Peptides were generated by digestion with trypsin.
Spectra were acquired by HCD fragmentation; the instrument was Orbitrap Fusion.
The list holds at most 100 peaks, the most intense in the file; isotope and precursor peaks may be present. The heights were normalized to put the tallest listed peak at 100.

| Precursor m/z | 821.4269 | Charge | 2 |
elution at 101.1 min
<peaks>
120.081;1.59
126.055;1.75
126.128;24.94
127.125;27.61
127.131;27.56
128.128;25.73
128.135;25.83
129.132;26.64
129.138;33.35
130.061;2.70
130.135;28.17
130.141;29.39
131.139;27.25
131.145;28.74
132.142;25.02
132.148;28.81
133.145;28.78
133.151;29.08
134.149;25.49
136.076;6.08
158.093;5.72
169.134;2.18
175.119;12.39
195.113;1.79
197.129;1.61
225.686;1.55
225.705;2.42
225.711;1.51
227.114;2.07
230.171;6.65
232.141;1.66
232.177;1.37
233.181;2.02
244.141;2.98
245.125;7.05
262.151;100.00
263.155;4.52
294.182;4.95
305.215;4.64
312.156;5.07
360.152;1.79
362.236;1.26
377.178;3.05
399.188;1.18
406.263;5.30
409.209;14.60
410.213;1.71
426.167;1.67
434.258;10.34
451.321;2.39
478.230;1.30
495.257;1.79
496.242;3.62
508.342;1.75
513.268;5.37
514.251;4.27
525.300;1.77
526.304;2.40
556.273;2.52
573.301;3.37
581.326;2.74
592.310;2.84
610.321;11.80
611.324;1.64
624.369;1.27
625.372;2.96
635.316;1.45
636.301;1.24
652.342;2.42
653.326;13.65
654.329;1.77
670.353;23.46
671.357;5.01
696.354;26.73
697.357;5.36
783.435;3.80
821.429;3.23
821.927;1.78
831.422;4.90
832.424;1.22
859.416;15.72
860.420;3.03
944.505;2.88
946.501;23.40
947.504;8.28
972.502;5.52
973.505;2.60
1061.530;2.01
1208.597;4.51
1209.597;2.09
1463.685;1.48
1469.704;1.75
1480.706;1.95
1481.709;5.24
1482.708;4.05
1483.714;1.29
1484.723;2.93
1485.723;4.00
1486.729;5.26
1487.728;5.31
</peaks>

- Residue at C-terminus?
  Arginine, i.e. R.

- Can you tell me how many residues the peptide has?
  It contains 11 residues.

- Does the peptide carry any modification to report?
  Yes. Mods: a TMTpro tag on the N-terminus.

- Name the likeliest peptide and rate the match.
  [TMTpro]-EFDYLPPVDSR - almost certain

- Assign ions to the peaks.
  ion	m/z
F immonium	120.081
tag reporter	126.128
tag reporter	127.125
tag reporter	127.131
tag reporter	128.128
tag reporter	128.135
tag reporter	129.132
tag reporter	129.138
tag reporter	130.135
tag reporter	130.141
tag reporter	131.139
tag reporter	131.145
tag reporter	132.142
tag reporter	132.148
tag reporter	133.145
tag reporter	133.151
tag reporter	134.149
Y immonium	136.076
y1-NH3+	158.093
PV-CO internal	169.134
y1+	175.119
PP internal	195.113
PV internal	197.129
y2-H2O+	244.141
y2-NH3+	245.125
y2+	262.151
y2+ M+1	263.155
PPV internal	294.182
whole tag	305.215
PVD internal	312.156
y3-NH3+	360.152
y3+	377.178
PVDS internal	399.188
a1+	406.263
PPVD internal	409.209
PPVD internal M+1	410.213
FDY internal	426.167
b1+	434.258
PPVDS internal	496.242
y5-NH3+	556.273
y5+	573.301
b2+	581.326
y6-H2O+	652.342
y6-NH3+	653.326
y6-NH3+ M+1	654.329
y6+	670.353
y6+ M+1	671.357
b3+	696.354
b3+ M+1	697.357
y7+	783.435
precursor++	821.429
precursor++ M+1	821.927
a4+	831.422
a4+ M+1	832.424
b4+	859.416
b4+ M+1	860.420
a5+	944.505
y8+	946.501
y8+ M+1	947.504
b5+	972.502
b5+ M+1	973.505
y9+	1061.530
y10+	1208.597
y10+ M+1	1209.597

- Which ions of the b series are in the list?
  b1, b2, b3, b4 and b5.

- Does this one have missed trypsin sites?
  None.